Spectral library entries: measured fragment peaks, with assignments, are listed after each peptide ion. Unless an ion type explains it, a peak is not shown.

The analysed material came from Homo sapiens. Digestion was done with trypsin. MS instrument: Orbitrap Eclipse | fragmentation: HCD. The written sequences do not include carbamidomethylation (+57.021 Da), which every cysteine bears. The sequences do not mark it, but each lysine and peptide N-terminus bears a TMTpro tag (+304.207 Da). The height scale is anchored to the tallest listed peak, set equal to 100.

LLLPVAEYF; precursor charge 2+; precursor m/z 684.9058
120.080 3 immonium F
136.075 34 immonium Y
166.086 5 y1
169.133 8 PV-CO internal
173.091 1 AE-CO internal
197.128 8 PV internal
201.086 6 AE internal
268.165 10 PVA internal
305.213 2 intact tag
329.149 10 y2
390.302 4 a1
397.207 6 PVAE internal
418.297 16 b1
503.386 2 a2
531.381 40 b2
616.470 5 a3
644.464 100 b3
741.517 2 b4
812.590 2 a5
840.584 12 b5
911.621 7 b6
1040.663 7 b7
Match confidence: very high, 99%